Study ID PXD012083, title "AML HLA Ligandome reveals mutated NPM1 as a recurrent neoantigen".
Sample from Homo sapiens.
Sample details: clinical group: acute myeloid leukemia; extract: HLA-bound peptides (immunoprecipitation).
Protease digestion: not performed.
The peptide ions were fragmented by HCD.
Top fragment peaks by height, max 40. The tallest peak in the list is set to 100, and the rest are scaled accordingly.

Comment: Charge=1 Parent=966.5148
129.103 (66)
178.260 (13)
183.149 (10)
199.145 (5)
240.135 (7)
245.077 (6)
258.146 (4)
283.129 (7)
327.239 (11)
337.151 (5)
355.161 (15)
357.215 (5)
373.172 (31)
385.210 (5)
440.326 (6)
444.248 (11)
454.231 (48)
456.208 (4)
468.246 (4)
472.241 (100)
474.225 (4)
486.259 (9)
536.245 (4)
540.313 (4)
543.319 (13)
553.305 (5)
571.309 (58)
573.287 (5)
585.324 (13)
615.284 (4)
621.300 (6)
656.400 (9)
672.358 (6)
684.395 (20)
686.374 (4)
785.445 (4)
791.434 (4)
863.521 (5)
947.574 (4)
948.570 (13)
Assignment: DEKVVITY, 0.99
Mass error: +0.6 ppm
Cleavages seen: 6 of 7
Protein: Abnormal spindle-like microcephaly-associated protein (ASPM, Q8IZT6)
Taxon: Homo sapiens
Order taken from the database: D1-E2
Annotated peaks: 199.145 (int VV); 240.135 (int EK-H2O); 245.077 (b2); 258.146 (int EK); 283.129 (y2); 327.239 (int KVV); 357.215 (int EKV); 373.172 (b3); 440.326 (int KVVI); 444.248 (a4); 454.231 (b4-H2O); 472.241 (b4); 553.305 (b5-H2O); 571.309 (b5); 656.400 (a6); 684.395 (b6); 785.445 (b7)